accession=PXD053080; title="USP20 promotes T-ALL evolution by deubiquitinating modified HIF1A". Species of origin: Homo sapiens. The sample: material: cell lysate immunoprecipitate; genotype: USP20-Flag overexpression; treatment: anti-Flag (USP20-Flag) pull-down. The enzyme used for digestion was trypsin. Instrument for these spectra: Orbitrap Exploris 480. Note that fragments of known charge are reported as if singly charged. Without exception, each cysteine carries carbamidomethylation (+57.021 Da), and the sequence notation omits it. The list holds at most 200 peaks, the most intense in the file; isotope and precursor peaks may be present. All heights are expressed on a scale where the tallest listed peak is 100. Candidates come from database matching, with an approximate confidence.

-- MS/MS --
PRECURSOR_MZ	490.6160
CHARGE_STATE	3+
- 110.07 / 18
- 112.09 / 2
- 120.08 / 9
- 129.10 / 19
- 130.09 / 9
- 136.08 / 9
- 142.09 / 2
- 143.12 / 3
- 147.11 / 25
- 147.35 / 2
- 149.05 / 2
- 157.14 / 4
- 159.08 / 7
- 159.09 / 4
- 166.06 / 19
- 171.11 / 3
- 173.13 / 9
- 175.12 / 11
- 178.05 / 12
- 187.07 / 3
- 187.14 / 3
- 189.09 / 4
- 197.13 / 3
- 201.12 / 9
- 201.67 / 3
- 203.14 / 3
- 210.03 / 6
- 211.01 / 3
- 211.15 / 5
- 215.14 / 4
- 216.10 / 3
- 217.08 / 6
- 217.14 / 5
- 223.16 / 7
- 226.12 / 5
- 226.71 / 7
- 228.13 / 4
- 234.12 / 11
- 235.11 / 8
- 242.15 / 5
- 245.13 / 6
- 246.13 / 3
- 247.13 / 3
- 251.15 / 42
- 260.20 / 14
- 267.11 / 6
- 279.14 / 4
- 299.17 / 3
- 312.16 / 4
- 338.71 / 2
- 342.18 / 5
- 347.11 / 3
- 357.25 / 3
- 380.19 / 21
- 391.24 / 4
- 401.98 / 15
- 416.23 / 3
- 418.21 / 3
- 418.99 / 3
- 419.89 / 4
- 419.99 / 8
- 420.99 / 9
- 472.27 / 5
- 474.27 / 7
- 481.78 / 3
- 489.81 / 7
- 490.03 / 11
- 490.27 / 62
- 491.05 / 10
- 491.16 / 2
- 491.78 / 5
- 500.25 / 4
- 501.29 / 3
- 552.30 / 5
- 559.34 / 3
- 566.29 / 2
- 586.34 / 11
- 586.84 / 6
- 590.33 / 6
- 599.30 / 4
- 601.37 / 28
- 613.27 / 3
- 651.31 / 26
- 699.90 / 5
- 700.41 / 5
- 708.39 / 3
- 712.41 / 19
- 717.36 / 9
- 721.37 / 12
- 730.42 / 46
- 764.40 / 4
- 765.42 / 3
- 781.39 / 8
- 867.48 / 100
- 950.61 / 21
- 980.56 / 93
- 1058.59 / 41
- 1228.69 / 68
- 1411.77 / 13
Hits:
1) AGLGLGGRPPPQPPR (confidence 90%)
Share of listed intensity explained: 13%
Backbone bonds with an ion: 6 of 14
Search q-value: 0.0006
Source protein: Uncharacterized protein C1orf122 (C1orf122, Q6ZSJ8)
Protein positions: 22-36
Taxon: Homo sapiens
Residues the ladder does not order: G2-L3, G7-P14
Fragment annotation:
112.09  R-NH3 immonium
175.12  y1
242.15  b3
299.17  b4
501.29  y9(2+)
586.34  y11(2+)
699.90  y14(2+)
1058.59  y10
1228.69  y12